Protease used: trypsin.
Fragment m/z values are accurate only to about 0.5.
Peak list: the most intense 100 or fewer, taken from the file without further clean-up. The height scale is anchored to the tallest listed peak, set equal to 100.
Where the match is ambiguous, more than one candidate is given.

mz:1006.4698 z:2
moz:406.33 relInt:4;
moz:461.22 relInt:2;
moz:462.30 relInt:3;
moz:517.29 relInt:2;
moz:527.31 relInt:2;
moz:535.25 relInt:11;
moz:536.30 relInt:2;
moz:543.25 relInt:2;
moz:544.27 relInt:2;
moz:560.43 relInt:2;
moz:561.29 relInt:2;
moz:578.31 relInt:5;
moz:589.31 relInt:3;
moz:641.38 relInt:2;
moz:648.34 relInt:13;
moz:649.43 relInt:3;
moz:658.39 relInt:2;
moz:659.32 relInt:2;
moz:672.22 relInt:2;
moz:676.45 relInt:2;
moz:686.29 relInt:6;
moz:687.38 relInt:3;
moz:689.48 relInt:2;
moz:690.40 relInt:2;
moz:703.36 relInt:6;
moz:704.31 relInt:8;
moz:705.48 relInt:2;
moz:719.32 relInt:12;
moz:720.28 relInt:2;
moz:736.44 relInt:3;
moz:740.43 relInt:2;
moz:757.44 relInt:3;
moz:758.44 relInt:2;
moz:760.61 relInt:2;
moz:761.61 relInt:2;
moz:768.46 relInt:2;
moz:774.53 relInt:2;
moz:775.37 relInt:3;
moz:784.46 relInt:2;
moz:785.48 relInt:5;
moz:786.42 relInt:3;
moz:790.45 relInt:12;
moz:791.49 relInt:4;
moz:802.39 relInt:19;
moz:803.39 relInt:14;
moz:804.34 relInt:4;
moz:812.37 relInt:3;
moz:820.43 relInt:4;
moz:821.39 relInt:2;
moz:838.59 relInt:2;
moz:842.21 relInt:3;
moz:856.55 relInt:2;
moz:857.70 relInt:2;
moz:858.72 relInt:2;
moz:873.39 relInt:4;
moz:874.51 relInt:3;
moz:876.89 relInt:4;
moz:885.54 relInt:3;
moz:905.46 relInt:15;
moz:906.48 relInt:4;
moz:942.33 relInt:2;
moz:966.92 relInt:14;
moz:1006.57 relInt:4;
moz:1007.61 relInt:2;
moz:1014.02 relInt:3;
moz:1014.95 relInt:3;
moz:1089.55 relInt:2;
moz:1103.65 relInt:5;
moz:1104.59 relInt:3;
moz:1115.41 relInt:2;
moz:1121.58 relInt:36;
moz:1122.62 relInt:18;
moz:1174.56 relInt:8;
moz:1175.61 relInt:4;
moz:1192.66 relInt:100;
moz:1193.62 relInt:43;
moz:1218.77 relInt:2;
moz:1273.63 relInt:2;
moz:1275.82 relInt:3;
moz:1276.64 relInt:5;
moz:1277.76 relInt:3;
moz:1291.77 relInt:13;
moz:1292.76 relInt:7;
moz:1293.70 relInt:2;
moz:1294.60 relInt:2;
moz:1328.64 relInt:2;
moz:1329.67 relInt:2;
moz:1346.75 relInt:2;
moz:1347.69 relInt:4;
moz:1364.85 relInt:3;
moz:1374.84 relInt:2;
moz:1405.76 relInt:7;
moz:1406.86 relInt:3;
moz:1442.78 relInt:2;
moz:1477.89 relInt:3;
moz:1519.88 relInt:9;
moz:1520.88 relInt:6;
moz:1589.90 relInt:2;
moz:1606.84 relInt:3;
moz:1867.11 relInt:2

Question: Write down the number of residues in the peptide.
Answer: Residues: 18.

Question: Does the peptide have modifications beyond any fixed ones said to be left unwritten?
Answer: Yes. To report: carbamidomethylation on C16.

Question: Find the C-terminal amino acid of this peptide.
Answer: Lysine, i.e. K.

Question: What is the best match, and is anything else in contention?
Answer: ELSYNNVADTDAALEC(+57.02)VK [0.99]

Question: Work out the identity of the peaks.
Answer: [(406.33, "y3+"), (535.25, "y4+"), (648.34, "y5+"), (719.32, "y6+"), (790.45, "y7+"), (905.46, "y8+"), (1121.58, "y10+"), (561.29, "y10++"), (1192.66, "y11+"), (1291.77, "y12+"), (1405.76, "y13+"), (1519.88, "y14+"), (885.54, "y16++"), (820.43, "b7+"), (1606.84, "b15+"), (1103.65, "y10-H2O+"), (1174.56, "y11-H2O+"), (589.31, "b5-H2O+"), (704.31, "b6-NH3+"), (802.39, "b7-H2O+"), (873.39, "b8-H2O+"), (1089.55, "b10-H2O+"), (1276.64, "b12-NH3+"), (1346.75, "b13-H2O+"), (1347.69, "b13-NH3+"), (536.30, "y4+ iso1"), (649.43, "y5+ iso1"), (705.48, "b6-NH3+ iso1"), (720.28, "y6+ iso1"), (791.49, "y7+ iso1"), (821.39, "b7+ iso1"), (906.48, "y8+ iso1"), (1122.62, "y10+ iso1"), (1193.62, "y11+ iso1"), (1277.76, "b12-NH3+ iso1"), (1292.76, "y12+ iso1"), (1406.86, "y13+ iso1"), (1520.88, "y14+ iso1")]